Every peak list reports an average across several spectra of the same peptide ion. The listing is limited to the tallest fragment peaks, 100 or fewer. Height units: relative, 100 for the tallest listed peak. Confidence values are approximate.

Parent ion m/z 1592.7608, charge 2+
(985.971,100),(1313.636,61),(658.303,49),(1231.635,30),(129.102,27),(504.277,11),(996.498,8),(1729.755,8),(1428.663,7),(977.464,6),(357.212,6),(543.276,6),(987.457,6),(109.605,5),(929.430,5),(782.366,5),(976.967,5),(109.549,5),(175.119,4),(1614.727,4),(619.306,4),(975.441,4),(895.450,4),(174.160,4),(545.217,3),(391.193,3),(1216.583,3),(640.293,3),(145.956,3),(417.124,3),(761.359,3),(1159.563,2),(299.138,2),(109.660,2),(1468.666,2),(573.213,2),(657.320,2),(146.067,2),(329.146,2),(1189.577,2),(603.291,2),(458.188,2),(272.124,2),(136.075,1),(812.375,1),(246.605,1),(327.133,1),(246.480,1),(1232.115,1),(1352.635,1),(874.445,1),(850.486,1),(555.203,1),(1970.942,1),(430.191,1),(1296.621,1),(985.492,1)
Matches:
* PDEGIPAVC[Carbamidomethyl]FKLKDGEDPGYTLYDLSER, secure, 99%
Modifications: carbamidomethylation on C9
Theoretical neutral mass: 3183.5070 Da
Order not shown by the fragments: P1-K11, G15-E16, S26-E27
Peak labels: y17++ at 985.971, y11+ at 1313.636, y4+ at 504.277, y8+ at 996.498, y15+ at 1729.755, y12+ at 1428.663, y17-NH3++ at 977.464, LKD internal at 357.212, y16++ at 929.430, y6+ at 782.366, y17-H2O++ at 976.967, y1+ at 175.119, y14+ at 1614.727, y5+ at 619.306, y7+ at 895.450, y3+ at 391.193, y10+ at 1216.583, DGED internal at 417.124, y9+ at 1159.563, imm Y at 136.075, y17+ at 1970.942, KDGE internal at 430.191, y11-NH3+ at 1296.621

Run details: Biological source: Escherichia coli. For these spectra the fragmentation method was HCD.